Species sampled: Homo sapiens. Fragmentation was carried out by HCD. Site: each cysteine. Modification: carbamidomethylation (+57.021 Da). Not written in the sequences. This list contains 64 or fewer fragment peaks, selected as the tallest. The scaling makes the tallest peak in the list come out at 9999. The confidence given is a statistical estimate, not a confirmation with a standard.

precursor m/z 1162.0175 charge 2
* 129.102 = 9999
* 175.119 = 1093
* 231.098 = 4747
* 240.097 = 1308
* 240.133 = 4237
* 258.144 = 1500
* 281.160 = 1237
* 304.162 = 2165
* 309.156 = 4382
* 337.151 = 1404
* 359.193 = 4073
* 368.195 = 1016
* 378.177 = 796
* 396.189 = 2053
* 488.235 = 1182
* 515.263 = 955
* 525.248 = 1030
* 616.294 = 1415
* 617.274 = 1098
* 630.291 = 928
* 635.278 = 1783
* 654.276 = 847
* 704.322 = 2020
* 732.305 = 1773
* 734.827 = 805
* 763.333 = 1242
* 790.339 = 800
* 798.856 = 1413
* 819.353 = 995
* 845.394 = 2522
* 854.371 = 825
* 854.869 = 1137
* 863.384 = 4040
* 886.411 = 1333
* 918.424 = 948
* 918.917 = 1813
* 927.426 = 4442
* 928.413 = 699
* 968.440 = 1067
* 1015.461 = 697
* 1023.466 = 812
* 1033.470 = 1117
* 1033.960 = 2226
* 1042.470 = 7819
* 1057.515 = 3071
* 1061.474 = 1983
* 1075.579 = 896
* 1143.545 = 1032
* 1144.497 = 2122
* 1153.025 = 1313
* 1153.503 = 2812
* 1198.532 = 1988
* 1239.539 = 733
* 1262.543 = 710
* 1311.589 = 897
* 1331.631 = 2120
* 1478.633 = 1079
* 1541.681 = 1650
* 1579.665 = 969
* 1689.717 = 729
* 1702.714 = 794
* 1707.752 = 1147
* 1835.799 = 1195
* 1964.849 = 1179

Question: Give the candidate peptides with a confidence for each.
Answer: (pyro)-QQPPNSFSQQHSETQGAEKPD
Conf.: 0.99

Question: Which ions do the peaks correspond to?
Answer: 231.098: y2, 359.193: y3, 488.235: y4, 616.294: y6, 845.394: y8, 1061.474: y10, 1198.532: y11, 1541.681: y14, 1042.470: y19++, 240.097: b2, 337.151: b3, 635.278: b6, 1262.543: b11, 1478.633: b13, 1579.665: b14, 790.339: b14++, 1707.752: b15, 854.371: b15++, 1835.799: b17, 1964.849: b18, 1033.470: y19-H2O++, 1033.960: y19-NH3++, 617.274: b6-H2O, 1689.717: b15-H2O, 309.156: a3, 1153.503: precursor-NH3++, 240.133: internal-EK-H2O, 258.144: internal-EK, 396.189: internal-PPNS, 630.291: internal-PPNSFS, 854.869: b15++ 13C

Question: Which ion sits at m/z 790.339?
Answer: m/z 790.339 = b14++; the first 14 residues (QQPPNSFSQQHSET), charge 2+.

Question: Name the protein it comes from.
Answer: Ubiquinone biosynthesis protein COQ9, mitochondrial (COQ9, O75208), residues 52 to 72.

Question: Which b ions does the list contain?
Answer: b2, b3, b6, b11, b13, b14, b15, b17 and b18.

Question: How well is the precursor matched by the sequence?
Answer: The calculated m/z equals 1162.0147; accordingly, the error equals +2.4 ppm.